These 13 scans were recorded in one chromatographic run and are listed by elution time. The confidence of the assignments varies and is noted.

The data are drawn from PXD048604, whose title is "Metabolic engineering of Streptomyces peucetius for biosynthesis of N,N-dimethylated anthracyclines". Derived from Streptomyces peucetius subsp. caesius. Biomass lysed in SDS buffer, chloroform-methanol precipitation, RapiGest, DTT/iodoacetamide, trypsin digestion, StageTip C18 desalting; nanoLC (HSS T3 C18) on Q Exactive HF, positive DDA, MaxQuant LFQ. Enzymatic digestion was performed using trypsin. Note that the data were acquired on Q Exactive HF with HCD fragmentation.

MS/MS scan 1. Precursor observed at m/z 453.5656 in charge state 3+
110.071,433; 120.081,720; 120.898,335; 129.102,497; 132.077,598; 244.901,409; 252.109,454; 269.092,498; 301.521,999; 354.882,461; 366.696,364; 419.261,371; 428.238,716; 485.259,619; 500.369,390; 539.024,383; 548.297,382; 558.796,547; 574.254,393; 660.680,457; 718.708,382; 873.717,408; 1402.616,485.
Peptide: NQFGGHAVESK[Carbamidomethyl]K (prob. 0.40); or something unlisted (prob. 0.60)
Peaks accounted for: immonium H 110.071 | immonium F 120.081 | y1-H2O 129.102 | GGH internal 252.109 | y3 419.261 | y7^2+ 428.238 | y9^2+ 485.259 | y10^2+ 558.796

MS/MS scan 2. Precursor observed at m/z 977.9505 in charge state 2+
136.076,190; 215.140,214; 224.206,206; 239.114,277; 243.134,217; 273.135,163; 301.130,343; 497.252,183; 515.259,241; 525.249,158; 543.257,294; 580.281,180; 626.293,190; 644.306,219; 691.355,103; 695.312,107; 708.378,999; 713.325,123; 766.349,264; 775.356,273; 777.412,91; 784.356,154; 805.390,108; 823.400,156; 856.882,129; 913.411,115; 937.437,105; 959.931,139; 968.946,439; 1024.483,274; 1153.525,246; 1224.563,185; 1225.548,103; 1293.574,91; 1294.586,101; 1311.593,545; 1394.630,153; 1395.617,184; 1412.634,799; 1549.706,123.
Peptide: ELYHTSAESNN[Deamidated]GRFSNK (prob. 0.99)
Peaks accounted for: immonium Y 136.076 | a2 215.140 | HT internal 239.114 | b2 243.134 | YH-CO internal 273.135 | YH internal 301.130 | a4 515.259 | b4-H2O 525.249 | b4 543.257 | b5-H2O 626.293 | b5 644.306 | y6-NH3 691.355 | y6 708.378 | b6-H2O 713.325 | y14-H2O^2+ 766.349 | y14^2+ 775.356 | b7-H2O 784.356 | y7-H2O 805.390 | y7 823.400 | y15^2+ 856.882 | y8 937.437 | precursor-H2O^2+ 968.946 | y9 1024.483 | y10 1153.525 | y11 1224.563 | y12-H2O 1293.574 | y12-NH3 1294.586 | y12 1311.593 | y13-H2O 1394.630 | y13-NH3 1395.617 | y13 1412.634 | y14 1549.706

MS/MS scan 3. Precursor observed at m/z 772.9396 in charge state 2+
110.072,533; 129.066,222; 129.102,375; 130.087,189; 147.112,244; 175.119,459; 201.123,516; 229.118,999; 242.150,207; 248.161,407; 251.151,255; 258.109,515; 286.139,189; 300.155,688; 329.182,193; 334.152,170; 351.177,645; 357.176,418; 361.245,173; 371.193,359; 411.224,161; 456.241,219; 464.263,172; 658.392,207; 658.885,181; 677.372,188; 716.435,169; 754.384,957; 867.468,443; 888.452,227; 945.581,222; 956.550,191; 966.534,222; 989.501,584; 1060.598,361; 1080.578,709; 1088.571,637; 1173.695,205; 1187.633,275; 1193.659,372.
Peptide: VEAALDTKNQLLTK isolated at M+1 (prob. 0.99)
Peaks accounted for: y1-H2O 129.102 | y1-NH3 130.087 | y1 147.112 | a2 201.123 | b2 229.118 | y2 248.161 | b3 300.155 | y3 361.245 | b4 371.193 | y12^2+ 658.392 | y6 716.435 | y8 945.581 | y9 1060.598 | y10 1173.695

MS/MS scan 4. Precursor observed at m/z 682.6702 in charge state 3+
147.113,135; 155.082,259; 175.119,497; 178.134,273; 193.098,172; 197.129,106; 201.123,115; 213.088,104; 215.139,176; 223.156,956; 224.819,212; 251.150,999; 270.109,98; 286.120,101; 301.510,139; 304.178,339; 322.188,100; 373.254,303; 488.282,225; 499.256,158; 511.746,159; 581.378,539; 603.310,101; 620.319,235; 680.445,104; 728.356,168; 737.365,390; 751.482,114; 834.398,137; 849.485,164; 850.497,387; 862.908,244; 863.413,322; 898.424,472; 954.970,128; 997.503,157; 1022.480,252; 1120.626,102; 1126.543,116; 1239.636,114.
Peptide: HLAGPDTDLETH[Carbamidomethyl]VDDVVR (prob. 0.70); or something unlisted (prob. 0.30)
Peaks accounted for: GP internal 155.082 | y1 175.119 | PD internal 213.088 | a2 223.156 | b2 251.150 | GPD internal 270.109 | b3-H2O 304.178 | b3 322.188 | y3 373.254 | y4 488.282 | y8^2+ 499.256 | y5 603.310 | y10^2+ 620.319 | y12^2+ 728.356 | y14^2+ 834.398 | y15^2+ 862.908 | y15^2+ iso1 863.413 | y16^2+ 898.424 | y17^2+ 954.970 | y8 997.503 | y9 1126.543 | y10 1239.636

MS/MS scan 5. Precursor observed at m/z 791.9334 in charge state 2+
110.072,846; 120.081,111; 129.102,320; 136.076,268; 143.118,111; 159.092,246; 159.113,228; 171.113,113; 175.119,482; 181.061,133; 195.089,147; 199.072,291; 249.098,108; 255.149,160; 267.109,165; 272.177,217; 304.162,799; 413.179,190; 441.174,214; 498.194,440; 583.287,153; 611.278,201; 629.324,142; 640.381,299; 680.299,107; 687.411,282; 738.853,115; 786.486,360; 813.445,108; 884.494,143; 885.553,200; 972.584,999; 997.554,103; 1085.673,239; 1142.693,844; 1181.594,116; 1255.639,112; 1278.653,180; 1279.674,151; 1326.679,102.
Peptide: SSEHGISVVTAGAVLR (prob. 0.99)
Peaks accounted for: immonium H 110.072 | GI-CO internal 143.118 | GI internal 171.113 | y1 175.119 | HG internal 195.089 | EH-H2O internal 249.098 | EH internal 267.109 | a4 413.179 | b4 441.174 | b5 498.194 | a6 583.287 | b6 611.278 | y13^2+ 640.381 | b7-H2O 680.299 | y7 687.411 | y8 786.486 | y9 885.553 | y10 972.584 | y11 1085.673 | y12 1142.693

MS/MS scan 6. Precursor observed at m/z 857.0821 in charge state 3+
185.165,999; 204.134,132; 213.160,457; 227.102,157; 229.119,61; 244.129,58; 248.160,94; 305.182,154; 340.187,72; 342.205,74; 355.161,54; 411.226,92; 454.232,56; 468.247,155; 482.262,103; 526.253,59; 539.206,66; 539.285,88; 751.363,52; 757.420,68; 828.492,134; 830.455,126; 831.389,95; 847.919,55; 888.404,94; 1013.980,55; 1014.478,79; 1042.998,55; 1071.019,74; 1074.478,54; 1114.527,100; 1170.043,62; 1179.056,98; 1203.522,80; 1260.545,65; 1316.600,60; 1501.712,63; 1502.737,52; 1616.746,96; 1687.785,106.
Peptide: IVESGGPELADK[Carbamidomethyl]LENEGYEAYTK (prob. 0.60); or IVESGGPELADKLENEGYEAYTK[Carbamidomethyl] (prob. 0.10); or something unlisted (prob. 0.30)
Peaks accounted for, taking the likeliest candidate: a2 185.165 | b2 213.160 | PE internal 227.102 | VE internal 229.119 | y2 248.160 | PEL internal 340.187 | b3 342.205 | y3 411.226 | b5-H2O 468.247 | y4 482.262 | PELAD internal 526.253 | y12^2+ 751.363 | y7 831.389 | y17^2+ 1013.980 | y17^2+ iso1 1014.478 | y19^2+ 1071.019 | y9 1074.478 | y20^2+ 1114.527 | y21-H2O^2+ 1170.043 | y21^2+ 1179.056 | y10 1203.522 | y11 1316.600 | y12 1501.712 | y13 1616.746 | y14 1687.785

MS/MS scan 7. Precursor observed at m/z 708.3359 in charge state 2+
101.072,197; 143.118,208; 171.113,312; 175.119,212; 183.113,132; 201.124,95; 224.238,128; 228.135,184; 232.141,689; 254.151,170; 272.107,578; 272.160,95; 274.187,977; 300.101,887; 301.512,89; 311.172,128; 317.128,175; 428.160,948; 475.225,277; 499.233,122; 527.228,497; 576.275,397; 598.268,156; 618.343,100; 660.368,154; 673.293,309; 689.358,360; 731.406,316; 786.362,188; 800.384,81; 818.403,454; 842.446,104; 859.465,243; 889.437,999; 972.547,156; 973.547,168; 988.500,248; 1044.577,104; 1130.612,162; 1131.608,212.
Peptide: C[Pyro-carbamidomethyl]GVQVAEITGADGR (prob. 0.70); or something unlisted (prob. 0.30)
Peaks accounted for: immonium Q 101.072 | VA-CO internal 143.118 | VA internal 171.113 | y1 175.119 | VQ internal 228.135 | y2 232.141 | ITG-H2O internal 254.151 | a3 272.107 | ITG internal 272.160 | b3 300.101 | b4 428.160 | y5 475.225 | a5 499.233 | b5 527.228 | y6 576.275 | b6 598.268 | y7 689.358 | y8-H2O 800.384 | y8 818.403 | y9 889.437 | y10 988.500

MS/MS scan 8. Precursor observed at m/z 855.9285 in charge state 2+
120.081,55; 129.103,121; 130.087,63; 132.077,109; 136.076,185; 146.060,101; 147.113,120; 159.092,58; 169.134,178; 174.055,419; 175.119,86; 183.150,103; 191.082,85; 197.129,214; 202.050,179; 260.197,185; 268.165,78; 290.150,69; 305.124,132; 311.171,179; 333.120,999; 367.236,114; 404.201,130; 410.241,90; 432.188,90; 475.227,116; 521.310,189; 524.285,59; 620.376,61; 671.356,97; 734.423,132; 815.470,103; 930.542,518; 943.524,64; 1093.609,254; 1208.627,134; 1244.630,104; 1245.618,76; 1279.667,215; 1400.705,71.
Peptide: GGW[Dioxidation]VADYPVNVNFIK (prob. 0.85); or something unlisted (prob. 0.15)
Peaks accounted for: immonium F 120.081 | y1-H2O 129.103 | y1-NH3 130.087 | immonium Y 136.076 | y1 147.113 | immonium W 159.092 | PV-CO internal 169.134 | PV internal 197.129 | y2 260.197 | a3 305.124 | PVN internal 311.171 | b3 333.120 | PVNV internal 410.241 | b4 432.188 | y4 521.310 | PVNVN internal 524.285 | y5 620.376 | PVNVNF internal 671.356 | y6 734.423 | y8 930.542 | y9 1093.609 | y10 1208.627 | y11 1279.667

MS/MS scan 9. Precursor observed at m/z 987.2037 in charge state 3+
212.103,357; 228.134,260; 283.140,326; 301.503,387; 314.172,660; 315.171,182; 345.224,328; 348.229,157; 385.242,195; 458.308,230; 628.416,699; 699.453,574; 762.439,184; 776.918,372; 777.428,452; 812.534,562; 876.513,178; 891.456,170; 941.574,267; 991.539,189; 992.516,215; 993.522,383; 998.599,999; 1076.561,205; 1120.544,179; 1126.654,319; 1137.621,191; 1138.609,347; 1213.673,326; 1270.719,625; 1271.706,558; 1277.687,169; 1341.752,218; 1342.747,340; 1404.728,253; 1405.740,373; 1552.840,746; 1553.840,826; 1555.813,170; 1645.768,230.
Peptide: LAEVTGYDKVSIQPNAGSQGELAGLLAVR isolated at M+3 (prob. 0.80); or LAEVTGYDKVSLQPNAGSQGELAGLLAVR isolated at M+3 (prob. 0.15)
Peaks accounted for, taking the likeliest candidate: PN internal 212.103 | PNA internal 283.140 | b3 314.172 | y3 345.224 | y4 458.308 | y6 628.416 | y7 699.453 | y16^2+ 776.918 | y8 812.534 | y9 941.574 | y10 998.599 | b10 1076.561 | b22-H2O^2+ 1120.544 | y11 1126.654 | y12 1213.673 | y13 1270.719 | y14 1341.752 | y14 iso1 1342.747 | b13 1404.728 | b13 iso1 1405.740 | y16 1552.840 | y16 iso1 1553.840

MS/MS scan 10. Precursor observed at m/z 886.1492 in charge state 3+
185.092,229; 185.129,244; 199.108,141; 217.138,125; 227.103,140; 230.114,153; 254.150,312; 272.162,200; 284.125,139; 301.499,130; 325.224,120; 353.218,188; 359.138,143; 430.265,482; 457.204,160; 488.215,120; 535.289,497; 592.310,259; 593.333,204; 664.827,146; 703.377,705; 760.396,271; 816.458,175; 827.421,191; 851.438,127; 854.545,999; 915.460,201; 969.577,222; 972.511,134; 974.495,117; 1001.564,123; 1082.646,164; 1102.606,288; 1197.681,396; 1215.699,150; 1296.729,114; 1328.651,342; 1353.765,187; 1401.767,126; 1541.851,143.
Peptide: LASVLETLGAGGGEGEITK[Carbamidomethyl]LPAPSGFK (prob. 0.40); or something unlisted (prob. 0.60)
Peaks accounted for: PS internal 185.092 | b2 185.129 | b3-H2O 254.150 | b3 272.162 | b4-H2O 353.218 | y5 535.289 | y7 703.377 | y8 816.458 | y17^2+ 851.438 | y19^2+ 915.460 | y9 1001.564 | y10 1102.606 | y11-H2O 1197.681 | y11 1215.699 | y13 1401.767

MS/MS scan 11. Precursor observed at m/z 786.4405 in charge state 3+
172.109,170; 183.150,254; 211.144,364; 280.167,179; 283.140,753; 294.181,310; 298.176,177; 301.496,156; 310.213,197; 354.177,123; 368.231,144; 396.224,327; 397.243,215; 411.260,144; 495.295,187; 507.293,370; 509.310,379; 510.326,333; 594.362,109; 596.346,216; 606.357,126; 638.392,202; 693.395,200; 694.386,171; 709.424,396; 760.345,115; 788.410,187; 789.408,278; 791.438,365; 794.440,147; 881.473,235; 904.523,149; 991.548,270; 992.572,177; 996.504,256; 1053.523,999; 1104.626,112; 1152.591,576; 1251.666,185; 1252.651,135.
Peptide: ISPLVGAAPGQIVVGDSTSVNVFK isolated at M+2 (prob. 0.99)
Peaks accounted for: PL-CO internal 183.150 | PL internal 211.144 | b3-H2O 280.167 | PGQ internal 283.140 | y2 294.181 | b3 298.176 | PLV internal 310.213 | APGQ internal 354.177 | PGQI internal 396.224 | SPLV internal 397.243 | b4 411.260 | PGQIV internal 495.295 | y4 507.293 | PLVGAA internal 509.310 | b5 510.326 | PGQIVV internal 594.362 | y5 606.357 | b7 638.392 | y6 693.395 | b8 709.424 | y7 794.440 | y8 881.473 | b11 991.548 | y9 996.504 | y10 1053.523 | b12 1104.626 | y11 1152.591 | y12 1251.666

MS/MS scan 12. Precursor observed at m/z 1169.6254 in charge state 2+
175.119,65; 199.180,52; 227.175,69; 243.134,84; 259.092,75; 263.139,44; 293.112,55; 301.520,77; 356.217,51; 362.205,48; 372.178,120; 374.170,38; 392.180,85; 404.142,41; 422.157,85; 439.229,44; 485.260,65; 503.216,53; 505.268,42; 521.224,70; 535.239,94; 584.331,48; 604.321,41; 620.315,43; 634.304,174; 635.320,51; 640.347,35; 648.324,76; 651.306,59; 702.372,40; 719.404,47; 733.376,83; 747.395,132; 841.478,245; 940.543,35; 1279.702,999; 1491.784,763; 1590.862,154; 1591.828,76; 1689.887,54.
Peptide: ILEEYVVPDPQNVPEEVLVR isolated at M+1 (prob. 0.99)
Peaks accounted for: y1 175.119 | a2 199.180 | b2 227.175 | LE internal 243.134 | EE internal 259.092 | YV internal 263.139 | EY internal 293.112 | b3 356.217 | YVV internal 362.205 | LEE internal 372.178 | EYV-H2O internal 374.170 | EYV internal 392.180 | EEY-H2O internal 404.142 | EEY internal 422.157 | PQNV internal 439.229 | b4 485.260 | EEYV internal 521.224 | LEEY internal 535.239 | y11^2+ 640.347 | b5 648.324 | PDPQNV internal 651.306 | b6 747.395 | y7 841.478 | y8 940.543 | y11 1279.702 | y13 1491.784 | y14 1590.862

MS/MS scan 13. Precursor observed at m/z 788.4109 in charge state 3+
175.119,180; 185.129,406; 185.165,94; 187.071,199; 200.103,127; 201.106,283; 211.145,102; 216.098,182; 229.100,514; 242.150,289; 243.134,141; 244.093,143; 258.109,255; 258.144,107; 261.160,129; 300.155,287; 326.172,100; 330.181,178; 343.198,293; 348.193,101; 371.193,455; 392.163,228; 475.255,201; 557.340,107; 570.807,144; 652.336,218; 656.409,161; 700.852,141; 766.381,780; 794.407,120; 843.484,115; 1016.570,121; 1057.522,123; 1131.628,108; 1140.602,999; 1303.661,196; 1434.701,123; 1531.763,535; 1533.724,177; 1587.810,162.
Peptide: LAGEIFSLPMYPSLRPDAQEK isolated at M+1 (prob. 0.90)
Peaks accounted for: b2 185.129 | GE internal 187.071 | AQ internal 200.103 | PM-CO internal 201.106 | LP internal 211.145 | PM internal 229.100 | b3 242.150 | EI internal 243.134 | QE internal 258.109 | y2-H2O 258.144 | IF internal 261.160 | GEI internal 300.155 | IFS-H2O internal 330.181 | a4 343.198 | IFS internal 348.193 | b4 371.193 | PMY internal 392.163 | y4 475.255 | y10^2+ 570.807 | y11^2+ 652.336 | y13^2+ 766.381 | y10 1140.602 | y11 1303.661 | y12 1434.701 | y13 1531.763